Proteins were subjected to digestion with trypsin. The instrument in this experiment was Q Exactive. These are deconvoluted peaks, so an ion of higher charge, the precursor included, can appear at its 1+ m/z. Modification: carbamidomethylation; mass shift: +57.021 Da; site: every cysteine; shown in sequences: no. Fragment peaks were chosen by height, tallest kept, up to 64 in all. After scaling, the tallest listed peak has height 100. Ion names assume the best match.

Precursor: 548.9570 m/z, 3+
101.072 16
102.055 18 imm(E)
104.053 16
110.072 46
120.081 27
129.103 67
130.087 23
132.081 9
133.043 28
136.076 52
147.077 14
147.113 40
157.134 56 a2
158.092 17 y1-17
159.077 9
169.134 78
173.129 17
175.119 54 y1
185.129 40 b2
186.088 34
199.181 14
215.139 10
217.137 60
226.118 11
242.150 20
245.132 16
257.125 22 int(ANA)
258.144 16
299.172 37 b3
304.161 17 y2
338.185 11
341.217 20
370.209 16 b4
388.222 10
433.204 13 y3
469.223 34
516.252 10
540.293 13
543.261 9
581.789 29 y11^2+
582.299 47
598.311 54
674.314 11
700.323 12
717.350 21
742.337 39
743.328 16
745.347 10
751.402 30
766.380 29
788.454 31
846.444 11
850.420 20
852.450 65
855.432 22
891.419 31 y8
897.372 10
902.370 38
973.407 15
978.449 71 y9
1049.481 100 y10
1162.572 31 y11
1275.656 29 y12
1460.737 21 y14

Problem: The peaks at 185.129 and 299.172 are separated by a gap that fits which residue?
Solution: The peaks are 114.043 apart, matching asparagine (N) with residue mass 114.043.

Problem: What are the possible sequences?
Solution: IANALLASGSAKDEER
Reliability: 99%

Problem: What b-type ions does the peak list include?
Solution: b2, b3 and b4.